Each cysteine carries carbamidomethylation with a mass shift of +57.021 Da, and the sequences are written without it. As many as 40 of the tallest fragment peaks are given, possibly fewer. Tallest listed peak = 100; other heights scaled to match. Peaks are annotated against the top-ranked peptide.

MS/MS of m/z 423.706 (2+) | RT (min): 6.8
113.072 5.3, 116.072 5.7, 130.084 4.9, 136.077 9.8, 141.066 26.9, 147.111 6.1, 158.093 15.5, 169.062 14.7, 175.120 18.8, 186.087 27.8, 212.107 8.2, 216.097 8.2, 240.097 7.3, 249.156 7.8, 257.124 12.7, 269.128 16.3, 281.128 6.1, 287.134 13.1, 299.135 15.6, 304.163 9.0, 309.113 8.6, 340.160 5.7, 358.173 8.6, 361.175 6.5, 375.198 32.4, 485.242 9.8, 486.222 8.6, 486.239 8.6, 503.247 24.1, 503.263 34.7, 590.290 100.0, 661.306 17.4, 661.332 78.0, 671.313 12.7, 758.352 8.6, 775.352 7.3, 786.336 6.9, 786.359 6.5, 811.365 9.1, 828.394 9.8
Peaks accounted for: 158.093 (a2); 169.062 (b2-17); 175.120 (y1); 186.087 (b2); 216.097 (int. SQ); 240.097 (b3-17); 257.124 (b3); 287.134 (y2-17); 304.163 (y2); 358.173 (y3-17); 375.198 (y3); 485.242 (y4-18); 486.239 (y4-17); 503.263 (y4); 590.290 (y5); 661.332 (y6); 758.352 (y7-17); 775.352 (y7)
ID: ANASQAER
Posterior probability: 99%
Mods: none
Elemental formula: C32H55N13O14
Bonds covered: 7 of 7
Neutral mass: 845.397 Da

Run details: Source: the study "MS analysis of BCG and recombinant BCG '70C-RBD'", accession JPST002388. The sample: organism: Mycobacterium bovis BCG; medium: Sauton medium; extract: SDS-PAGE gel band, in-gel trypsin digest. Digestion was done with trypsin. The instrument used was TripleTOF 5600.